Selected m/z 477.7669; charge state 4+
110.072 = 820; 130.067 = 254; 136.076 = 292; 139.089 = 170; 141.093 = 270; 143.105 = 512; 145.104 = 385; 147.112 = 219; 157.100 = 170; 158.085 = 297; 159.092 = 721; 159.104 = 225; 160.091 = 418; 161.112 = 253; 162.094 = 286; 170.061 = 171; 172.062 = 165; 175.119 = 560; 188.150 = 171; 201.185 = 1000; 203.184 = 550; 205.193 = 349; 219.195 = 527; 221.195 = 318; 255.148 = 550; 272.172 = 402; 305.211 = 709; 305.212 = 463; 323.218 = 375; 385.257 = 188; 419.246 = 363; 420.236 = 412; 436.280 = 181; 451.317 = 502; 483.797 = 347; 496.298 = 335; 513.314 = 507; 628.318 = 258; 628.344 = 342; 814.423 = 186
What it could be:
1. [iTRAQ8plex]-NK[iTRAQ8plex]DQWDQLPR | 99%
PTMs: an iTRAQ 8-plex tag on the N-terminus and an iTRAQ 8-plex tag on K2
Elemental formula: C70[13C]14H134N24[15N]2O24
Precursor error: -4.7 ppm
Explained intensity: 28%
Measured neutral mass: 1907.038 Da
Ions assigned:
110.072 = 820 <?>; 130.067 = 254 <?>; 136.076 = 292 <?>; 139.089 = 170 <?>; 141.093 = 270 <?>; 143.105 = 512 <?>; 145.104 = 385 <?>; 147.112 = 219 <?>; 157.100 = 170 <?>; 158.085 = 297 <?>; 159.092 = 721 <immonium W>; 159.104 = 225 <?>; 160.091 = 418 <?>; 161.112 = 253 <?>; 162.094 = 286 <?>; 170.061 = 171 <?>; 172.062 = 165 <?>; 175.119 = 560 <y1>; 188.150 = 171 <?>; 201.185 = 1000 <?>; 203.184 = 550 <?>; 205.193 = 349 <?>; 219.195 = 527 <?>; 221.195 = 318 <?>; 255.148 = 550 <y2-NH3>; 272.172 = 402 <y2>; 305.211 = 709 <?>; 305.212 = 463 <cleaved tag>; 323.218 = 375 <?>; 385.257 = 188 <y3>; 419.246 = 363 <?>; 420.236 = 412 <?>; 436.280 = 181 <?>; 451.317 = 502 <?>; 483.797 = 347 <b3++>; 496.298 = 335 <?>; 513.314 = 507 <y4>; 628.318 = 258 <?>; 628.344 = 342 <y5>; 814.423 = 186 <y6>

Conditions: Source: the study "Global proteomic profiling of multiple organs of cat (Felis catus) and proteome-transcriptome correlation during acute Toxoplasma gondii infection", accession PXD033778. organism=Felis catus. Proteins were cut into peptides with trypsin. Instrument used: TripleTOF 5600.